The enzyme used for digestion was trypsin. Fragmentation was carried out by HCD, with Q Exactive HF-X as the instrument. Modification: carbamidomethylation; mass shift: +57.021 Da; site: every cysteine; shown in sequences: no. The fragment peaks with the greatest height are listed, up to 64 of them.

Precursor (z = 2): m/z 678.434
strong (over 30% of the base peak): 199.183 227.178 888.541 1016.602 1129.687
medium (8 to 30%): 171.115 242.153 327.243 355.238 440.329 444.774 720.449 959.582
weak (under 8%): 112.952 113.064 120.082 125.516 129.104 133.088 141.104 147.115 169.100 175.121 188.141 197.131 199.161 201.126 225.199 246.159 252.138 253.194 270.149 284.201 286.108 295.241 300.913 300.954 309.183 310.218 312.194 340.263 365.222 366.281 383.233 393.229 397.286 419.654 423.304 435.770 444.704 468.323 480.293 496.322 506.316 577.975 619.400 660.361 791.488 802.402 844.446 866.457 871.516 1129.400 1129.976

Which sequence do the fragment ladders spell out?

The precursor at m/z 678.434 with charge 2+ has a neutral mass of 1354.853 Da.

In the y series, reading runs from the C-terminus and begins at water plus a proton (19.018):
y1 175.121: +156.103 = R
y2 246.159: +71.038 = A
y3 393.229: +147.070 = F
y4 506.316: +113.087 = L/I
y5 619.400: +113.084 = L/I
y6 720.449: +101.049 = T
y7 791.488: +71.039 = A
y8 888.541: +97.053 = P
y9 959.582: +71.041 = A
y10 1016.602: +57.020 = G
y11 1129.687: +113.085 = L/I
From the last y ion to the whole peptide (MH+): 226.17 = a mass that would fit L/I + L/I

b-ion ladder, read starting at the N-terminus, from a single proton (1.007):
b2 227.178: +226.171 = a mass that would fit L/I + L/I
b3 340.263: +113.085 = L/I
b4 397.286: +57.023 = G
b5 468.323: +71.037 = A

Combined: <gap 226.171>LGAPATLLFAR. These steps give only the mass of each gap. Each L may be isoleucine.

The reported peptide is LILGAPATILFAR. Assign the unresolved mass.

- LI: calculated 226.168, observed 226.171
Whole peptide: calculated 1354.834 Da, measured 1354.853.

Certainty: 99%
Peak assignments:
120.082 → Imm-F
141.104 → int(AP-CO)
169.100 → int(AP)
171.115 → int(LG)
175.121 → y1
199.183 → a2
227.178 → b2
242.153 → int(LGA)
246.159 → y2
252.138 → int(PAT-H2O)
270.149 → int(PAT)
284.201 → int(ILG)
340.263 → b3
355.238 → int(ILGA)
383.233 → int(PATI)
393.229 → y3
397.286 → b4
435.770 → y8-H2O^2+
440.329 → a5
444.774 → y8^2+
468.323 → b5
480.293 → y9^2+
496.322 → int(PATIL)
506.316 → y4
619.400 → y5
720.449 → y6
791.488 → y7
871.516 → y8-NH3
888.541 → y8
959.582 → y9
1016.602 → y10
1129.687 → y11